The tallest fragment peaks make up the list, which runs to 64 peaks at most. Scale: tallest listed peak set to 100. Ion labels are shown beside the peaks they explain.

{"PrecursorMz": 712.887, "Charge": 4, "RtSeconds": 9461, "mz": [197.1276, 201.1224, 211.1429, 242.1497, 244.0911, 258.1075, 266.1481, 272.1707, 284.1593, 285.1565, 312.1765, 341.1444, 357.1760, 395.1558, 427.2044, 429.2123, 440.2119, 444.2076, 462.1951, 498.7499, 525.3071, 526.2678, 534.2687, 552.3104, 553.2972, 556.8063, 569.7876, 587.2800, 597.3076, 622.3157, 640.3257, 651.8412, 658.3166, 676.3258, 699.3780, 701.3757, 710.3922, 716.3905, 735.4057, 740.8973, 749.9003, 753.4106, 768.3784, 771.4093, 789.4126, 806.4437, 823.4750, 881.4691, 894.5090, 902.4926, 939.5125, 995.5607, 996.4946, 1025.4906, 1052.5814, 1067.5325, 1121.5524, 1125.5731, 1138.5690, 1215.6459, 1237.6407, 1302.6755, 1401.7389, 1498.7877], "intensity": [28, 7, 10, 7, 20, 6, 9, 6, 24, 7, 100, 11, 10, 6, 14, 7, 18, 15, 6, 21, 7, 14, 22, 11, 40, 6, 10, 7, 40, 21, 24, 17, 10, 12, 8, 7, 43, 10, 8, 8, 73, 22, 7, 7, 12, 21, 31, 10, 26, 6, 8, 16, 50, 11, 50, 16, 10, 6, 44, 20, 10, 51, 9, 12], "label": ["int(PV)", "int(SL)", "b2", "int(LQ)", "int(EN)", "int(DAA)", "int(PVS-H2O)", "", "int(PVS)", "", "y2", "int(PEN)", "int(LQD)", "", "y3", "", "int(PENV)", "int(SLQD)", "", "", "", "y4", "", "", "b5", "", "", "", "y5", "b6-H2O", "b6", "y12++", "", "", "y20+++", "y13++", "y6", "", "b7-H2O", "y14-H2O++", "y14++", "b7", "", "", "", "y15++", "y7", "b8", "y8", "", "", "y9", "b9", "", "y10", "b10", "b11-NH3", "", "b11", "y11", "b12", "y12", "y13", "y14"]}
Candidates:
  IPENVSLQDAAVLPVSYGTAILAVDHR (confidence 95%)
Chemical formula: C127H206N34O40 | Calculated mass: 2847.5131 Da | Bond coverage: 22 of 26 | Protein: Quinone oxidoreductase-like protein 2 (Cryzl2, Q3UNZ8) | Position in protein: 132-158 | Organism: Mus musculus | Neutral mass: 2847.519 Da | Residues the ladder does not order: I1-P2, E3-V5, H26-R27

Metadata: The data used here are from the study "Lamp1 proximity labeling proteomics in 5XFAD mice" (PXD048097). Sample origin: Mus musculus. Conditions of this sample: treatment: proximity labeling with Lamp1 bait. Digested with trypsin. These are HCD spectra acquired on Q Exactive.